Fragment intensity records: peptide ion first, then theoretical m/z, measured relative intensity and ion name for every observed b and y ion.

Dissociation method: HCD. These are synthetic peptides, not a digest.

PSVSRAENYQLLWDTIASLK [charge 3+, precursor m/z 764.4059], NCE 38
<pre>
147.113 / 0.95 y1
185.092 / 0.46 b2
260.197 / 0.43 y2
284.160 / 0.07 b3
347.229 / 0.45 y3
418.266 / 0.63 y4
421.212 / 0.59 b8 2+
502.743 / 0.31 b9 2+
527.294 / 0.21 b5
531.350 / 0.11 y5
566.773 / 0.48 b10 2+
598.331 / 0.08 b6
623.315 / 0.09 b11 2+
632.398 / 0.36 y6
727.373 / 0.25 b7
747.425 / 0.55 y7
841.416 / 1.00 b8
933.504 / 0.84 y8
1004.480 / 0.55 b9
1046.588 / 0.41 y9
1132.538 / 0.61 b10
1159.672 / 0.12 y10
1245.622 / 0.24 b11
1358.706 / 0.07 b12
</pre>

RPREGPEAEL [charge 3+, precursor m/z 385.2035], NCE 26
<pre>
132.102 / 0.25 y1
254.161 / 0.01 b2
270.156 / 0.01 b4 2+
298.667 / 0.02 b5 2+
347.193 / 0.02 b6 2+
410.262 / 0.01 b3
411.714 / 0.46 b7 2+
447.233 / 0.48 b8 2+
511.754 / 1.00 b9 2+
822.422 / 0.01 b7
893.459 / 0.01 b8
</pre>

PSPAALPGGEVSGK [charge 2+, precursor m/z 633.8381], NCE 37
<pre>
147.113 / 0.19 y1
185.092 / 0.23 b2
204.134 / 0.08 y2
282.145 / 0.04 b3
291.166 / 0.10 y3
390.235 / 0.10 y4
424.219 / 0.13 b5
576.299 / 0.05 y6
633.320 / 0.26 y7
730.373 / 1.00 y8
843.457 / 0.12 y9
914.494 / 0.15 y10
985.531 / 0.08 y11
1082.584 / 0.07 y12
</pre>

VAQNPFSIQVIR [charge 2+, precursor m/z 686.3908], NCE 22
<pre>
171.113 / 0.09 b2
175.119 / 0.12 y1
288.203 / 0.12 y2
299.171 / 0.30 b3
387.271 / 0.09 y3
413.214 / 0.49 b4
480.287 / 0.11 y8 2+
510.267 / 0.03 b5
515.330 / 0.23 y4
537.309 / 0.12 y9 2+
601.338 / 0.48 y10 2+
628.414 / 0.13 y5
636.857 / 0.10 y11 2+
657.336 / 0.04 b6
715.446 / 0.15 y6
744.367 / 0.03 b7
857.452 / 0.04 b8
862.515 / 0.09 y7
959.567 / 1.00 y8
985.510 / 0.03 b9
1073.610 / 0.37 y9
1084.579 / 0.03 b10
1197.663 / 0.03 b11
1201.669 / 0.04 y10
1272.706 / 0.01 y11
</pre>

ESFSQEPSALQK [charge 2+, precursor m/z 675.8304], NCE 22
<pre>
147.113 / 0.08 y1
217.082 / 0.04 b2
275.171 / 0.10 y2
322.192 / 0.01 y6 2+
364.150 / 0.05 b3
388.255 / 0.08 y3
450.743 / 0.03 y8 2+
451.182 / 0.05 b4
459.293 / 0.04 y4
494.259 / 0.08 y9 2+
546.325 / 0.03 y5
567.793 / 0.21 y10 2+
579.241 / 0.08 b5
611.309 / 0.03 y11 2+
643.377 / 1.00 y6
708.284 / 0.16 b6
772.420 / 0.41 y7
805.336 / 0.01 b7
892.368 / 0.01 b8
900.479 / 0.15 y8
963.405 / 0.02 b9
987.511 / 0.22 y9
1076.490 / 0.03 b10
1134.579 / 0.04 y10
1204.548 / 0.03 b11
1221.611 / 0.01 y11
</pre>

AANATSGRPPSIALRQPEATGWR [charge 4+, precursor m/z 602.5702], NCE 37
<pre>
143.081 / 0.20 b2
175.119 / 0.17 y1
257.124 / 0.21 b3
328.162 / 0.08 b4
408.704 / 0.05 y7 2+
418.220 / 0.03 y3
560.306 / 0.07 y15 3+
590.305 / 0.09 y5
607.325 / 0.03 y10 2+
631.346 / 0.21 y17 3+
642.844 / 0.08 y11 2+
654.357 / 0.05 b14 2+
660.357 / 0.76 y18 3+
694.040 / 1.00 y19 3+
717.719 / 0.38 y20 3+
742.902 / 0.06 y13 2+
755.733 / 0.37 y21 3+
779.412 / 0.08 y22 3+
791.428 / 0.13 y14 2+
816.400 / 0.20 y7
839.955 / 0.47 y15 2+
944.458 / 0.08 y8
</pre>

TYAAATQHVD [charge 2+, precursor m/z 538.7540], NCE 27
<pre>
134.045 / 0.73 y1
233.113 / 0.13 y2
265.118 / 0.70 b2
336.155 / 0.34 b3
370.172 / 0.18 y3
406.698 / 0.12 y8 2+
407.193 / 0.09 b4
422.701 / 0.19 b8 2+
488.230 / 0.04 y9 2+
498.231 / 0.07 y4
599.278 / 0.18 y5
670.315 / 0.30 y6
741.353 / 0.42 y7
812.390 / 1.00 y8
844.395 / 0.63 b8
</pre>

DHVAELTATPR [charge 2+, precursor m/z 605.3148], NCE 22
<pre>
175.119 / 0.03 y1
253.093 / 0.90 b2
272.172 / 0.14 y2
352.162 / 0.83 b3
373.219 / 0.13 y3
423.199 / 0.22 b4
444.257 / 0.11 y4
545.304 / 0.22 y5
547.801 / 0.23 y10 2+
552.241 / 0.21 b5
658.388 / 0.25 y6
665.325 / 0.17 b6
766.373 / 0.08 b7
787.431 / 0.32 y7
837.410 / 0.04 b8
858.468 / 1.00 y8
938.458 / 0.08 b9
957.536 / 0.65 y9
</pre>

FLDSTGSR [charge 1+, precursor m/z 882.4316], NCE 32
<pre>
175.119 / 0.21 y1
261.160 / 0.11 b2
376.187 / 0.12 b3
463.219 / 0.12 b4
507.252 / 1.00 y5
622.279 / 0.11 y6
</pre>